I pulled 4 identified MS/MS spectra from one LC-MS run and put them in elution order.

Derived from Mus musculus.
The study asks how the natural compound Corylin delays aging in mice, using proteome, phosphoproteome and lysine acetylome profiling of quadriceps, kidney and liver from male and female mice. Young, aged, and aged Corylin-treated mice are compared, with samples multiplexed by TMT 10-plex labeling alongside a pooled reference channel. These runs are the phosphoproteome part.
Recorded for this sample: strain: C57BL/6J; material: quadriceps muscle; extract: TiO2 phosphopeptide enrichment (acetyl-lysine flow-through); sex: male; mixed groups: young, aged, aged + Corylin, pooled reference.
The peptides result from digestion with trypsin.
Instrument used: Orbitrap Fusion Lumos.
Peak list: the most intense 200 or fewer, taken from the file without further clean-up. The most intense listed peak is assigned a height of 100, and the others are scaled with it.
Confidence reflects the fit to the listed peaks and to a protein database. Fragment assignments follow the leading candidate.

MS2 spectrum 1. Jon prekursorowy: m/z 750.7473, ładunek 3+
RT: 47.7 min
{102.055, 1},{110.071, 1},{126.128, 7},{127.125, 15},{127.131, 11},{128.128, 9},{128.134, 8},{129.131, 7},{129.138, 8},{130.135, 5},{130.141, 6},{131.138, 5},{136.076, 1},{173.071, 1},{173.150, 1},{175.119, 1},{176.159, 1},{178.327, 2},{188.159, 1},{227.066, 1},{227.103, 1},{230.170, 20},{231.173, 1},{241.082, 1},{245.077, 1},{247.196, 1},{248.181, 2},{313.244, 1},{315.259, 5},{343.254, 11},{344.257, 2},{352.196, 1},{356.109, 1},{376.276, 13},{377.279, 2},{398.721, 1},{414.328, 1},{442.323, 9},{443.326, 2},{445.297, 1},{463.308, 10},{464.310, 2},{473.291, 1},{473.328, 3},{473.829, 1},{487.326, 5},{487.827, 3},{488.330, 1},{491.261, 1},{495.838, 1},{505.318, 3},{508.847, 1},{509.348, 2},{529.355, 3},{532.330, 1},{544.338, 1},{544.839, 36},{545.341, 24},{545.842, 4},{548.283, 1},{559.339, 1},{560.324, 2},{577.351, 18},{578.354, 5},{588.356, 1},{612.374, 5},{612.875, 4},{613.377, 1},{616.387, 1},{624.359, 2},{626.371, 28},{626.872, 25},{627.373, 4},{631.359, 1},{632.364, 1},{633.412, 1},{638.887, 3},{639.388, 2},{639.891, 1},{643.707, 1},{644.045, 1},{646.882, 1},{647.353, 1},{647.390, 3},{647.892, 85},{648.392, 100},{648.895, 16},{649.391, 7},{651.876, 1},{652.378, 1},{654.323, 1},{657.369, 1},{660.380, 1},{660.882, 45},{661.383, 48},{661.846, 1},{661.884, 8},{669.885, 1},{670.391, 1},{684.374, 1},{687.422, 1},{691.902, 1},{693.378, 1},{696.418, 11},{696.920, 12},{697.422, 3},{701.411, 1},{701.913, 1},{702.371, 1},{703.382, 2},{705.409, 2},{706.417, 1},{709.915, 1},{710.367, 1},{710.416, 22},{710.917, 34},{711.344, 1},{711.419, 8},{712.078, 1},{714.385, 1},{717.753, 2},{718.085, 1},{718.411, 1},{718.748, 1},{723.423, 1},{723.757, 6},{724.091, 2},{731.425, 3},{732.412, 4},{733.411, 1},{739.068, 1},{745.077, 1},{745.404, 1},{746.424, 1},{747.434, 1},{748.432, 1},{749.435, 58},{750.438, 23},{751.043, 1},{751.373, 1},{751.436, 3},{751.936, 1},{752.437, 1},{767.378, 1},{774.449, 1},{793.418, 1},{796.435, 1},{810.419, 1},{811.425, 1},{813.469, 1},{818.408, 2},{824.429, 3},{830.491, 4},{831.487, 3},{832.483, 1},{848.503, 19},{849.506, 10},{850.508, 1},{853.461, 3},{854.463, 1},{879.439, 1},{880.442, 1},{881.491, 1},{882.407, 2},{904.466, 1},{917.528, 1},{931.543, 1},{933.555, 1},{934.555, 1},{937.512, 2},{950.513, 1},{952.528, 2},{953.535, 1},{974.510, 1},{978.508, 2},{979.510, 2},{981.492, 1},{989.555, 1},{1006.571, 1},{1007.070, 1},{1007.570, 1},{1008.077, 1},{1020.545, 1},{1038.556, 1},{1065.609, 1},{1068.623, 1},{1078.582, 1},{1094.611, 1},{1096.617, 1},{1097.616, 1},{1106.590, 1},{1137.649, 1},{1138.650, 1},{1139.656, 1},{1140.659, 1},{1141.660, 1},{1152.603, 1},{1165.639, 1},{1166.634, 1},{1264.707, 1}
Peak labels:
126.128	reporter
127.125	reporter
127.131	reporter
128.128	reporter
128.134	reporter
129.131	reporter
129.138	reporter
130.135	reporter
130.141	reporter
131.138	reporter
136.076	imm. Y
230.170	intact tag
231.173	intact tag M+1
315.259	a1+
343.254	b1+
344.257	b1+ M+1
376.276	y1+
377.279	y1+ M+1
414.328	a2+
442.323	b2+
443.326	b2+ M+1
445.297	y2-H2O+
463.308	y2+
464.310	y2+ M+1
473.291	internal K(+229.16)D
487.326	b5++
487.827	b5++ M+1
488.330	b5++ M+2
529.355	b3+
532.330	internal SSK(+229.16)
544.839	b6++
545.341	b6++ M+1
545.842	b6++ M+2
559.339	y3-H2O+
560.324	y3-NH3+
577.351	y3+
578.354	y3+ M+1
616.387	b4+
626.371	b7++
626.872	b7++ M+1
627.373	b7++ M+2
631.359	y4-NH3+
632.364	y4-NH3+ M+1
647.353	internal SSK(+229.16)D
648.392	y4+
649.391	y4+ M+1
731.425	y5-H2O+
732.412	y5-NH3+
733.411	y5-NH3+ M+1
830.491	y6-H2O+
831.487	y6-H2O+ M+1
832.483	y6-H2O+ M+2
848.503	y6+
849.506	y6+ M+1
850.508	y6+ M+2
Best match: (+229.16)-IVSSK(+229.16)DYC(+45.99)VTANSK(+229.16) selected as M+2
Confidence: 0.99
Next best: nothing close
Modified residues: a TMT 6/10/11-plex tag on the N-terminus, a TMT 6/10/11-plex tag on K5, methylthio (MMTS) blocking on C8 and a TMT 6/10/11-plex tag on K14
Theoretical neutral mass: 2247.2212 Da
Protein: L-lactate dehydrogenase A chain (Ldha, P06151)
Protein positions: 77-90
Precursor neutral mass: 2249.220 Da (M+2 peak)

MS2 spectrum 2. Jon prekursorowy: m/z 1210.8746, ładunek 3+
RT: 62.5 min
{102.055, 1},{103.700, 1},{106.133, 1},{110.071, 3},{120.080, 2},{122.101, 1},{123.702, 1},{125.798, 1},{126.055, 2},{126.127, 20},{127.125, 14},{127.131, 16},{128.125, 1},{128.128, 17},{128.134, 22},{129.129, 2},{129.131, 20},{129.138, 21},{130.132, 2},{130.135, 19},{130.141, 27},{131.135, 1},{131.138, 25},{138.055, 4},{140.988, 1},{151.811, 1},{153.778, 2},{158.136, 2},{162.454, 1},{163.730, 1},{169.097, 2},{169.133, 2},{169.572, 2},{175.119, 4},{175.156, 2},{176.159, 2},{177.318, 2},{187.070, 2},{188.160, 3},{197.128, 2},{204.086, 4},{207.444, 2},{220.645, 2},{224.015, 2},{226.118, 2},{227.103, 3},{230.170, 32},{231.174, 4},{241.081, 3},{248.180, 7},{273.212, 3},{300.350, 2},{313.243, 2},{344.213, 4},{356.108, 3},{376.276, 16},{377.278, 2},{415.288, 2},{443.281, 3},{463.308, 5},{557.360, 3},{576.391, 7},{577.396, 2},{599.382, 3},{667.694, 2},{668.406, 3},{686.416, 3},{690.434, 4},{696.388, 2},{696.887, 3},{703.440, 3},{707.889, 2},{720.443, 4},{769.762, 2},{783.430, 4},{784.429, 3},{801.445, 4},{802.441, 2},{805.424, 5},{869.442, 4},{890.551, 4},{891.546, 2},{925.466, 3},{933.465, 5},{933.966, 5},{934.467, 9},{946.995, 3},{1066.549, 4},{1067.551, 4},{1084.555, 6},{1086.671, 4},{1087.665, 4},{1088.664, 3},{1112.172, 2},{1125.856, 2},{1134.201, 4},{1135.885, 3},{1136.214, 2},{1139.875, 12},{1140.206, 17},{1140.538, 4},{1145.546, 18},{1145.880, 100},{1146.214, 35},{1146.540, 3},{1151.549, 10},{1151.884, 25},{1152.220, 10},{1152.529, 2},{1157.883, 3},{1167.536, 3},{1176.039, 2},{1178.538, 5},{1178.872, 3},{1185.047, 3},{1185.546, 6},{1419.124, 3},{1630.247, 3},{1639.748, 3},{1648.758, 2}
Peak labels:
102.055	imm. E
126.127	reporter
127.125	reporter
127.131	reporter
128.125	reporter
128.128	reporter
128.134	reporter
129.129	reporter
129.131	reporter
129.138	reporter
130.132	reporter
130.135	reporter
130.141	reporter
131.135	reporter
131.138	reporter
230.170	intact tag
231.174	intact tag M+1
344.213	b1+
376.276	y1+
377.278	y1+ M+1
415.288	a2+
443.281	b2+
463.308	y2+
576.391	y3+
577.396	y3+ M+1
599.382	b3+
668.406	b4-H2O+
686.416	b4+
690.434	y4+
696.388	y10++
696.887	y10++ M+1
783.430	b5-H2O+
784.429	b5-H2O+ M+1
801.445	b5+
802.441	b5+ M+1
890.551	y6+
1084.555	b8-H3PO4+
1086.671	y8+
1087.665	y8+ M+1
1088.664	y8+ M+2
Best match: (+229.16)-NVRSDVS(+79.97)DQEEDEES(+79.97)ERC(+45.99)PVSINLSK(+229.16) selected as M+2
Confidence: 0.95
Next best: nothing close
Modified residues: a TMT 6/10/11-plex tag on the N-terminus, phosphorylation on S7, phosphorylation on S15, methylthio (MMTS) blocking on C18 and a TMT 6/10/11-plex tag on K26
Theoretical neutral mass: 3627.5877 Da
Protein: Pericentriolar material 1 protein (Pcm1, Q9R0L6)
Protein positions: 1763-1788
Precursor neutral mass: 3629.602 Da (M+2 peak)

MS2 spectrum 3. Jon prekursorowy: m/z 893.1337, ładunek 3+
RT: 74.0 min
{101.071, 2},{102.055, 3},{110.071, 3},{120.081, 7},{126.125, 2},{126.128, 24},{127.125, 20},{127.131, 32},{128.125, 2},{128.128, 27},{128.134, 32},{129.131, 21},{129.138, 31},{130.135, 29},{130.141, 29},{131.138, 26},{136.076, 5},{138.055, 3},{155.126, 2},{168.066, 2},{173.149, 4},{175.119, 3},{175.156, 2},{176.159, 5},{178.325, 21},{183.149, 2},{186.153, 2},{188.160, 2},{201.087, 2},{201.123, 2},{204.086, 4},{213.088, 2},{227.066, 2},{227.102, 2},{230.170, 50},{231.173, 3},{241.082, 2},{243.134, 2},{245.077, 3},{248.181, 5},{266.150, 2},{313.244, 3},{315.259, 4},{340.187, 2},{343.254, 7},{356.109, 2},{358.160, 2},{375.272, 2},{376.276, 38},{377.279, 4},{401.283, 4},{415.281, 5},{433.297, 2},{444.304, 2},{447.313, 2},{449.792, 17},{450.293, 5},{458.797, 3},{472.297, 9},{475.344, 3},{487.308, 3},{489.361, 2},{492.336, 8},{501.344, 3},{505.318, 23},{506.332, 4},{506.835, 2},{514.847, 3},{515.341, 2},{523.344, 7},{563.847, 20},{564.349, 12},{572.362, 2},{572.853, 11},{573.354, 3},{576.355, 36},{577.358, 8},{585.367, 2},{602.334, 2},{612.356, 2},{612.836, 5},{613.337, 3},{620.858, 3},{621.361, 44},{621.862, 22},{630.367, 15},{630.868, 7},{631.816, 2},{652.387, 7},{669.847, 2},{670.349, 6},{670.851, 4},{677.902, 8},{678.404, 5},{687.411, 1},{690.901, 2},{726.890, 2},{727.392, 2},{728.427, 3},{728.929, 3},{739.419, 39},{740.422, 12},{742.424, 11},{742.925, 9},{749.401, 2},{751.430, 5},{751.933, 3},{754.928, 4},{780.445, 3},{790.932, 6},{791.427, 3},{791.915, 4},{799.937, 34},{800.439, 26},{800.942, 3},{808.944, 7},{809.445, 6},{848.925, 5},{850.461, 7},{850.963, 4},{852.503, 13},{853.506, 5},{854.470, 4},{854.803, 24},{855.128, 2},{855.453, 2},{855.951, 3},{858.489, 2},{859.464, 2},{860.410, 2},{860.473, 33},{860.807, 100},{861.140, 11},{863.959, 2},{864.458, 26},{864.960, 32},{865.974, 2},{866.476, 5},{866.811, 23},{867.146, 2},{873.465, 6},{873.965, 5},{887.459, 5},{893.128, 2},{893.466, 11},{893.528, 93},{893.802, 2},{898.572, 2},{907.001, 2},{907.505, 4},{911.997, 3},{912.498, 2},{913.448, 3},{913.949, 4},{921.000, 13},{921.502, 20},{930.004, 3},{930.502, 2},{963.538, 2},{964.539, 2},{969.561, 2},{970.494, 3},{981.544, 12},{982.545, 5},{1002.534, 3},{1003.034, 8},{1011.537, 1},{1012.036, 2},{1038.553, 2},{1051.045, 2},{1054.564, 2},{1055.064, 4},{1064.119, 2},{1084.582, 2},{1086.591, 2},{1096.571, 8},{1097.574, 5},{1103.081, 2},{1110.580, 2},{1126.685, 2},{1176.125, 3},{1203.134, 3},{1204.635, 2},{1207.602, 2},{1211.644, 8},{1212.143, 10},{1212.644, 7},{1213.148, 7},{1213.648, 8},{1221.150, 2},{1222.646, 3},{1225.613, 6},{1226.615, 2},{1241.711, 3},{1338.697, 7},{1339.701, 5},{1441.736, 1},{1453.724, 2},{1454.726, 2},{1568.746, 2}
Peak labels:
101.071	imm. Q
102.055	imm. E
126.125	reporter
126.128	reporter
127.125	reporter
127.131	reporter
128.125	reporter
128.128	reporter
128.134	reporter
129.131	reporter
129.138	reporter
130.135	reporter
130.141	reporter
131.138	reporter
136.076	imm. Y
230.170	intact tag
231.173	intact tag M+1
315.259	a1+
343.254	b1+
358.160	internal DLE
376.276	y1+
377.279	y1+ M+1
415.281	b3++
444.304	a2+
449.792	b4-H3PO4++
450.293	b4-H3PO4++ M+1
472.297	b2+
487.308	y2-NH3+
506.332	b5-H3PO4++
506.835	b5-H3PO4++ M+1
563.847	b6-H3PO4++
564.349	b6-H3PO4++ M+1
612.836	b6++
613.337	b6++ M+1
621.361	b7-H3PO4++
621.862	b7-H3PO4++ M+1
670.349	b7++
670.851	b7++ M+1
677.902	b8-H3PO4++
678.404	b8-H3PO4++ M+1
726.890	b8++
727.392	b8++ M+1
742.424	b9-H3PO4++
742.925	b9-H3PO4++ M+1
799.937	b10-H3PO4++
800.439	b10-H3PO4++ M+1
800.942	b10-H3PO4++ M+2
848.925	b10++
864.458	b11-H3PO4++
864.960	b11-H3PO4++ M+1
898.572	b4-H3PO4+
913.448	b11++
913.949	b11++ M+1
921.000	b12-H3PO4++
921.502	b12-H3PO4++ M+1
963.538	y6-NH3+
964.539	y6-NH3+ M+1
1002.534	b13-H3PO4++
1003.034	b13-H3PO4++ M+1
1126.685	b6-H3PO4+
1207.602	y8-NH3+
1241.711	b7-H3PO4+
1338.697	p++
Best match: (+229.16)-LEK(+229.16)S(+79.97)IDDLEDELYAQK(+229.16) selected as M+1
Confidence: 0.99
Next best: nothing close
Modified residues: a TMT 6/10/11-plex tag on the N-terminus, a TMT 6/10/11-plex tag on K3, phosphorylation on S4 and a TMT 6/10/11-plex tag on K16
Theoretical neutral mass: 2675.3915 Da
Protein: Tropomyosin alpha-1 chain (Tpm1, P58771)
Protein positions: 249-264
Precursor neutral mass: 2676.379 Da (M+1 peak)

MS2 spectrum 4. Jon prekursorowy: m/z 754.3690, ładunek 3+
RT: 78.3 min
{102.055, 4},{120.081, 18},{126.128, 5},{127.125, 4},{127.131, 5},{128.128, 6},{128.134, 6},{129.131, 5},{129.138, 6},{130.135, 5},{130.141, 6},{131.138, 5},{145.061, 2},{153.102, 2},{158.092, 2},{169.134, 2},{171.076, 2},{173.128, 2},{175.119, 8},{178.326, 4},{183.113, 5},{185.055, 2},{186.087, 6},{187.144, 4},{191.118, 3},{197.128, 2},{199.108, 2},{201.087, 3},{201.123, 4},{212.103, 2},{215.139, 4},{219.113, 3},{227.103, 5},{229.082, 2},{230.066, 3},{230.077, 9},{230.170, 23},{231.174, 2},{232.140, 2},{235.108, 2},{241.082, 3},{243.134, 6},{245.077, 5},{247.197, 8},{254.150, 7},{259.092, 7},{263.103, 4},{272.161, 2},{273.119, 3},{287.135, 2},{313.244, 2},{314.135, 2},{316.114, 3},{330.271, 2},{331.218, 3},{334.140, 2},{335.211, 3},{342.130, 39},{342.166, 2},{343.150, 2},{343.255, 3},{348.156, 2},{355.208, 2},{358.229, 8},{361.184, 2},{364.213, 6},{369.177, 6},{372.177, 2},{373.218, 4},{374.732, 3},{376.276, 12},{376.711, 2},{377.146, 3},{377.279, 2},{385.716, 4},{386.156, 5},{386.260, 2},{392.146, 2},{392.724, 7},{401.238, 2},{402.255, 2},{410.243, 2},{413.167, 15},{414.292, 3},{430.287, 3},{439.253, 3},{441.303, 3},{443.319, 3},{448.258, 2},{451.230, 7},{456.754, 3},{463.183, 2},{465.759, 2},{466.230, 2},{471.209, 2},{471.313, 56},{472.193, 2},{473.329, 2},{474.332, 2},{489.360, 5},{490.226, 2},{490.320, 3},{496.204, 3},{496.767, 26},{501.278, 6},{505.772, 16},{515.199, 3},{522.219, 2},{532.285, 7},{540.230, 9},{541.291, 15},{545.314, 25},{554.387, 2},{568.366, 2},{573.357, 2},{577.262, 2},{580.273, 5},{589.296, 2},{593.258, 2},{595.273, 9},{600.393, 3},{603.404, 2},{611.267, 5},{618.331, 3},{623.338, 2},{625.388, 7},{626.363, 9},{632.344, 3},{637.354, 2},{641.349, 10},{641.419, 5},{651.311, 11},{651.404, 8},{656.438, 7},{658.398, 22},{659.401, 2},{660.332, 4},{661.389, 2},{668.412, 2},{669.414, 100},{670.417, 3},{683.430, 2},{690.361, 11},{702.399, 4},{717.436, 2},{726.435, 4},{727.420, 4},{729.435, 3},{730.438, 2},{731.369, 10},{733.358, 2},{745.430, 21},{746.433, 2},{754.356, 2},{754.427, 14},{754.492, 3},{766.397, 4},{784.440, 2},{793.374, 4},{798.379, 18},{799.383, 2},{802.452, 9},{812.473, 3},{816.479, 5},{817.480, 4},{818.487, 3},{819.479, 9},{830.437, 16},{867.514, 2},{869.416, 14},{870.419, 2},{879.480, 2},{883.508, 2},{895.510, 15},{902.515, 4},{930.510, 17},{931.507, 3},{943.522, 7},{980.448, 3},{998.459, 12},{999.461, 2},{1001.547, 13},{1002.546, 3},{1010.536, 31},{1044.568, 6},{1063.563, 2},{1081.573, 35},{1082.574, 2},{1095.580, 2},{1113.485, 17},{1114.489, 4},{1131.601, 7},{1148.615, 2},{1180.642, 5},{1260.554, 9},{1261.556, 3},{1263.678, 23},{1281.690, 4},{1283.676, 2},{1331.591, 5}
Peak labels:
102.055	imm. E
120.081	imm. F
126.128	reporter
127.125	reporter
127.131	reporter
128.128	reporter
128.134	reporter
129.131	reporter
129.138	reporter
130.135	reporter
130.141	reporter
131.138	reporter
158.092	y1-NH3+
175.119	y1+
230.170	intact tag
231.174	intact tag M+1
273.119	internal SGQ
287.135	y2-NH3+
316.114	internal DEA
331.218	b1+
334.140	internal AFD
348.156	internal EAF
392.146	internal FDE
430.287	b2+
451.230	y3+
463.183	internal AFDE
545.314	b3+
580.273	y4+
651.311	y5+
658.398	b4+
659.401	b4+ M+1
717.436	a5+
727.420	b5-H2O+
745.430	b5+
746.433	b5+ M+1
784.440	b6-H2O+
798.379	y6+
799.383	y6+ M+1
802.452	b6+
869.416	y7+
870.419	y7+ M+1
902.515	a7+
930.510	b7+
931.507	b7+ M+1
980.448	y8-H2O+
998.459	y8+
999.461	y8+ M+1
1001.547	b8+
1002.546	b8+ M+1
1113.485	y9+
1114.489	y9+ M+1
1148.615	b9+
1260.554	y10+
1261.556	y10+ M+1
1331.591	y11+
Best match: (+229.16)-TVDLSGQAFDEAFAEFQ(+0.98)R
Confidence: 0.98
Next best: nothing close
Modified residues: a TMT 6/10/11-plex tag on the N-terminus and deamidation on Q17
Theoretical neutral mass: 2260.0851 Da
Protein: Myomesin-1 (Myom1, Q62234)
Protein positions: 1525-1542
Precursor neutral mass: 2260.085 Da